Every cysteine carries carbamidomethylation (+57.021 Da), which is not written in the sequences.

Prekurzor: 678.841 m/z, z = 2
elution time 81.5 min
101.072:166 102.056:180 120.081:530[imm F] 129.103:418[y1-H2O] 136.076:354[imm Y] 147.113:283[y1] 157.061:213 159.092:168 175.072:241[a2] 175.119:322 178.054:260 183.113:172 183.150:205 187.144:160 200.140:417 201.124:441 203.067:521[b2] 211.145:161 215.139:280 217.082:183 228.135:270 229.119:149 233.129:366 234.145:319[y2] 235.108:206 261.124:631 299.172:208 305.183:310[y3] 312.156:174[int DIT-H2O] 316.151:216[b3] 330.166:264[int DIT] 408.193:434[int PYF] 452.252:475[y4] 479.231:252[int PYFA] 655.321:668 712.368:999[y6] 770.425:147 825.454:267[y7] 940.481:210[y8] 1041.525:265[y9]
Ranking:
* SDITDLPYFASK (very strong)
Formula: C62H93N13O21; Calculated mass: 1355.6609 Da; Intensity explained: 52%; Bond coverage: 9 of 11; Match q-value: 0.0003; Order not fixed by the main ion series: S1-D2, P7-Y8

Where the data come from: Coral tissue and skeleton crushed, sonicated in 6 M urea, reduced (TCEP), alkylated (IAA), trypsin digested, C18 desalted with PRTC standard; 90 min 5–35% acetonitrile gradient on 40 cm C18 column, Q Exactive HF, DDA. Conditions of this sample: organism: Montipora capitata; material: coral tissue and skeletal matrix. Peptides were produced with trypsin as the protease. Peptide fragmentation: HCD.